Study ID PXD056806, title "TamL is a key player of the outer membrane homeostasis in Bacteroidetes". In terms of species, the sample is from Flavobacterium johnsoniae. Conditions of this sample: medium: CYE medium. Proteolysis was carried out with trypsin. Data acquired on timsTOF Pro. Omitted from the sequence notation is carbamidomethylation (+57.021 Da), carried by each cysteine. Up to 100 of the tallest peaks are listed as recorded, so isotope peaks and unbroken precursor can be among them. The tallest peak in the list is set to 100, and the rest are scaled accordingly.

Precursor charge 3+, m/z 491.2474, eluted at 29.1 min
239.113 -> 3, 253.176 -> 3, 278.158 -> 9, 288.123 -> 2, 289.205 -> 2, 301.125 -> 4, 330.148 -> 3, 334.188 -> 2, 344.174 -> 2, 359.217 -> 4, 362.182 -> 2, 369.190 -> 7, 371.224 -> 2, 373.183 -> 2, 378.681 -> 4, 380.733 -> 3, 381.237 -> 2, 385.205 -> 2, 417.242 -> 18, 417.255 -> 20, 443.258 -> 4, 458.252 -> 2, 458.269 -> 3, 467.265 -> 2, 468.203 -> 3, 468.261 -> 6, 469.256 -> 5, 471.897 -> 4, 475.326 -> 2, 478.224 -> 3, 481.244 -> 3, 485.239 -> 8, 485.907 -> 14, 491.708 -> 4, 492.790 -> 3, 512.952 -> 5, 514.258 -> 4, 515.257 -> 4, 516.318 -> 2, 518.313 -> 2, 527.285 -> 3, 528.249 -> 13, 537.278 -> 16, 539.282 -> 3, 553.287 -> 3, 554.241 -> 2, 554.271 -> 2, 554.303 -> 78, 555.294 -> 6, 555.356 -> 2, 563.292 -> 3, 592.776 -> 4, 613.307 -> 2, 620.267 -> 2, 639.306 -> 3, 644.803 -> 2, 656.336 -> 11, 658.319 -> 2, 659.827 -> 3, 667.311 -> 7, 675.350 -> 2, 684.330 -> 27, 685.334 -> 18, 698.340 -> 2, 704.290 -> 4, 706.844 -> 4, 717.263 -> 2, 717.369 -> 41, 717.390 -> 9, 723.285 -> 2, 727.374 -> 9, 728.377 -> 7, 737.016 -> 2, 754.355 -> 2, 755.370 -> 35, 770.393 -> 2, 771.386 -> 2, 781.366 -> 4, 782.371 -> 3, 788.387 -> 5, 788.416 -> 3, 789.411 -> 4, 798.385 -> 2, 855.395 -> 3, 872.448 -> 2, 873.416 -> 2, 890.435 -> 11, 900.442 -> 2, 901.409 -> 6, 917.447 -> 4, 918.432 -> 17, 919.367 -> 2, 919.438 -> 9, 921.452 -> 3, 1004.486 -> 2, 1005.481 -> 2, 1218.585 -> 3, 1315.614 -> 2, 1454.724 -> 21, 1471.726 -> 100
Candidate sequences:
* RPDVSEAYHELR (99%)
Modifications: none; Formula: C63H98N20O21; Theoretical neutral mass: 1470.7215 Da; Matched intensity: 66%; Measured neutral mass: 1470.720 Da; Order not fixed by the main ion series: L11-R12
Peak identities: y3 = 417.24; y4 = 554.30; y5 = 717.37; y6 = 788.42; y7 = 917.45; y8 = 1004.49; y10 = 1218.59; y11 = 1315.61; y11²⁺ = 658.32; b3 = 369.19; b4 = 468.26; b5 = 555.29; b6 = 684.33; b7 = 755.37; b8 = 918.43; b9²⁺ = 528.25; b10²⁺ = 592.78; y6-H2O = 770.39; y6-NH3 = 771.39; b5-H2O = 537.28; b6-NH3 = 667.31; b8-NH3 = 901.41; a6 = 656.34; a7 = 727.37; a8 = 890.44; precursor-H2O³⁺ = 485.24; precursor = 1471.73; b6 13C = 685.33; a7 13C = 728.38; b8 13C = 919.44; y8 13C = 1005.48